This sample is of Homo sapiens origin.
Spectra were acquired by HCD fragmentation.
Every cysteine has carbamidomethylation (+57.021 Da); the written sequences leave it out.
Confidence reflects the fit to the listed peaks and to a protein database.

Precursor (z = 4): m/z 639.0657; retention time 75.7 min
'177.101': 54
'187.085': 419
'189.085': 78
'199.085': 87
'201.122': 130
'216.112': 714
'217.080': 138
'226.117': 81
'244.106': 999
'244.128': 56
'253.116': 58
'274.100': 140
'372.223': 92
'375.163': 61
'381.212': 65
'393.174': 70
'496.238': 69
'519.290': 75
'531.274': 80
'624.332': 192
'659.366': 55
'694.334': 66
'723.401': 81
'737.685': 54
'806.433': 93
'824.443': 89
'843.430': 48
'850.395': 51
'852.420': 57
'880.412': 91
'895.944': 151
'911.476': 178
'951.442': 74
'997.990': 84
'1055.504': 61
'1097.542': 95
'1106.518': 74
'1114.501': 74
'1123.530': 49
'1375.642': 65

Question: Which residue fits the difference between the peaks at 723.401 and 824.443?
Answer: A difference of 101.042 is observed; it matches threonine (T), residue mass 101.048.

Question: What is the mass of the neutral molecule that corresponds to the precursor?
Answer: In daltons, 2552.234, from (m/z − 1.00728) × 4.

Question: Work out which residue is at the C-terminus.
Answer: Serine [S].

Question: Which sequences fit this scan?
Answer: GWVTDGFSSLKDYWSTVKDKFS - confident, 99%

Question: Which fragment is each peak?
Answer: 244.106 [b2] | 216.112 [a2] | 624.332 [y5] | 911.476 [y8] | 895.944 [y15^2] | 274.100 [TDG internal] | 217.080 [TD internal] | 201.122 [VT internal] | 1097.542 [y9] | 806.433 [y7-H2O] | 372.223 [KDK internal] | 824.443 [y7] | 997.990 [y17^2] | 723.401 [y6] | 189.085 [ST internal] | 519.290 [KDKF internal] | 496.238 [y4] | 381.212 [y3] | 1375.642 [y11] | 375.163 [WST internal] | 1055.504 [y18^2] | 253.116 [y2] | 852.420 [y14^2] | 244.128 [KD internal] | 737.685 [y19^3] | 843.430 [y14-H2O^2]

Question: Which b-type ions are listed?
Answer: b2.

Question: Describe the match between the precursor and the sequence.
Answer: Taking 639.0629 as the calculated m/z, the error equals +4.4 ppm.

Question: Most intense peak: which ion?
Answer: The signal at m/z 244.106 corresponds to b2, namely the first 2 residues (GW), charge 1+.

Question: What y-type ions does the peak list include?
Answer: y2, y3, y4, y5, y6, y7, y8, y9, y11, y14, y15, y17, y18 and y19.